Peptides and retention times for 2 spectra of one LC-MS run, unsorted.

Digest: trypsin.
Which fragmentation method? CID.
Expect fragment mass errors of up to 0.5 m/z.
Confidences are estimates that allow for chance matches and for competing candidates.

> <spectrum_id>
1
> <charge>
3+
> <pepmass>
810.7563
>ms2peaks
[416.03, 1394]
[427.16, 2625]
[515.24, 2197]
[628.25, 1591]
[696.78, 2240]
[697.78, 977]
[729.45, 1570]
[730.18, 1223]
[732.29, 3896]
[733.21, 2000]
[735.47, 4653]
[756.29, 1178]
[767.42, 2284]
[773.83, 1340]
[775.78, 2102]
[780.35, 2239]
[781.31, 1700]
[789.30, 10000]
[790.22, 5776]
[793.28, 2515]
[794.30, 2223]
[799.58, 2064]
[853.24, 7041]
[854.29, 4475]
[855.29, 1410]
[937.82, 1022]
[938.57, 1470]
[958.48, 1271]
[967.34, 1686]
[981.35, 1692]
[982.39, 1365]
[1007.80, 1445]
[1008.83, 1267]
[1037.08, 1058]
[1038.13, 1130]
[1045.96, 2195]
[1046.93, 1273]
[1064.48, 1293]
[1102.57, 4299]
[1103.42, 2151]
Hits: {"ILLESGHFDHDQANPQLVIAGR": "99%"}
Fragment ions: {"b14++": 789.30, "y8": 853.24, "y20+++": 735.47, "y8 M+1": 854.29, "y20++": 1102.57, "b13++": 732.29, "y8++": 427.16, "y14++": 767.42, "b12++": 696.78, "b14-H2O++": 780.35, "y5": 515.24, "y19++": 1045.96, "y18++": 981.35, "y9": 967.34, "y6": 628.25, "b18++": 1007.80, "y4": 416.03, "b19++": 1064.48, "b17++": 958.48, "y7": 756.29, "y17++": 937.82}
Eluted at 51.7 min

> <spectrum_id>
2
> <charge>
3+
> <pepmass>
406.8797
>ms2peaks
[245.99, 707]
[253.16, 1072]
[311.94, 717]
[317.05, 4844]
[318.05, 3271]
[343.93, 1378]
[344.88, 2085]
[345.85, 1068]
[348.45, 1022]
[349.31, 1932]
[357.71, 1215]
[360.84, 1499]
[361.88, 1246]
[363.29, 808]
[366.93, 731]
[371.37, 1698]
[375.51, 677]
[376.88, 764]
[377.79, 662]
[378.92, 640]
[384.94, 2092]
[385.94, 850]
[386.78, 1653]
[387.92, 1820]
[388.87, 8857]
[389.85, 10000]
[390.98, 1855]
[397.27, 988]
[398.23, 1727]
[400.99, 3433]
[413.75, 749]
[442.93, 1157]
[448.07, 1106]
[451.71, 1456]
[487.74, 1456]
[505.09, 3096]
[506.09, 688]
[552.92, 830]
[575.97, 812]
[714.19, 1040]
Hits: {"LKEQSGAGMAAR": "99%"}
Fragment ions: {"y3": 317.05, "precursor-H2O+++": 400.99, "y5": 505.09, "y8++": 360.84, "b9++": 451.71, "b7++": 357.71, "y4": 448.07, "y5++": 253.16, "b7": 714.19, "y2": 245.99, "y5 M+1": 506.09}
Eluted at 16.9 min